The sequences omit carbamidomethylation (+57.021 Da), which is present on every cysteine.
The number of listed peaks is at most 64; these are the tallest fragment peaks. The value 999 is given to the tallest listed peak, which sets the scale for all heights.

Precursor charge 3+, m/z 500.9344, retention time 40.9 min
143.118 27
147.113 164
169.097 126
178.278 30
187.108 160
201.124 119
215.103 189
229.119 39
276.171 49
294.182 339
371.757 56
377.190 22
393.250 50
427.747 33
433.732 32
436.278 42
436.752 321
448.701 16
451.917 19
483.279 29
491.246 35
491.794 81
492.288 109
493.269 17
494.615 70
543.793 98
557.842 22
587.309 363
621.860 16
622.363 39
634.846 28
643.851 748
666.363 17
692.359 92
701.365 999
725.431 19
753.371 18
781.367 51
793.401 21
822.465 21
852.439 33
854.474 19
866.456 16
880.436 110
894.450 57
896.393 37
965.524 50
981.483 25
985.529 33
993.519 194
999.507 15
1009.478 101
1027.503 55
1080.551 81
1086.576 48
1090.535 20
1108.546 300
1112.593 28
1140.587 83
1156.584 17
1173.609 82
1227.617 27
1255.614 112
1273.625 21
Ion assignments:
* 147.113 = y1 +K
* 294.182 = y2 +F
* 393.250 = y3 +V
* 666.363 = y5 +CL
* 822.465 = y6 +R
* 985.529 = y7 +Y
* 493.269 = y7++
* 1086.576 = y8 +T
* 543.793 = y8++
* 1173.609 = y9 +S
* 587.309 = y9++
* 643.851 = y10++ +L
* 701.365 = y11++ +D
* 215.103 = b2 +VD
* 1108.546 = b9
* 276.171 = y2-H2O
* 1156.584 = y9-NH3
* 634.846 = y10-H2O++
* 692.359 = y11-H2O++
* 1090.535 = b9-H2O
* 187.108 = a2
* 1080.551 = a9
* 201.124 = LS internal
* 229.119 = DL internal
Peptide: VDLSTYRCLVFK
Confidence: 99%
PTMs: only the fixed ones; Formula: C68H109N17O19S; Explained intensity: 65%; Bond coverage: 10 of 11; Taxon: Homo sapiens; Order not shown by the fragments: C8-L9

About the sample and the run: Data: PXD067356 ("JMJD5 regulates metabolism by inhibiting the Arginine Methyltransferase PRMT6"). The study's record names Homo sapiens and Mus musculus. Conditions of this sample: genotype: JMJD5 catalytically dead mutant. The sample was digested using trypsin. Instrument: Orbitrap Fusion Lumos, HCD.